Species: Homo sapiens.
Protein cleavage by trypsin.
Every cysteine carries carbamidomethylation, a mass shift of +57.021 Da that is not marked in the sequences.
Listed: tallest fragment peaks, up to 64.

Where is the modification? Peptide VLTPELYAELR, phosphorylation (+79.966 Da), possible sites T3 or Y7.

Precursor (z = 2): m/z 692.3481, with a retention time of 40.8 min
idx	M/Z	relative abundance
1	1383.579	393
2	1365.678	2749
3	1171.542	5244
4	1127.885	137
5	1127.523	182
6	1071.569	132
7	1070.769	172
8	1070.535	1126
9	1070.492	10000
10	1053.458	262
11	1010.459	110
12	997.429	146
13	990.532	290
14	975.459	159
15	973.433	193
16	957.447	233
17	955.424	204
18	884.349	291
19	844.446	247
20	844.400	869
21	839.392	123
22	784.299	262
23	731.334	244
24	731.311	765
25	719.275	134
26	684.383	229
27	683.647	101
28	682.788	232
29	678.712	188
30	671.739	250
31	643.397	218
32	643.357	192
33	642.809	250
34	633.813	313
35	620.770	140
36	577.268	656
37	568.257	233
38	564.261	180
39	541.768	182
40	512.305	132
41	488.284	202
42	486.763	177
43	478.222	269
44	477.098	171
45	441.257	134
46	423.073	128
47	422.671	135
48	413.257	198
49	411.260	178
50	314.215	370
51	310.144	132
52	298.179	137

A fit to y5 at 731.311, y6 at 844.400 and y8 at 1070.492 is obtained with Y7 and not with T3. Site = Y7; peptide = VLTPELY[+79.9663]AELR.

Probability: 0.99
Fragment assignments:
b4 411.260
y7-H2O++ 478.222
y4 488.284
y9-H2O++ 577.268
y10-H2O++ 633.813
y10++ 642.809
parent-H3PO4++ 643.357
y5 731.311
y6 844.400
y7-H2O 955.424
y7 973.433
y8-NH3 1053.458
y8 1070.492
y9 1171.542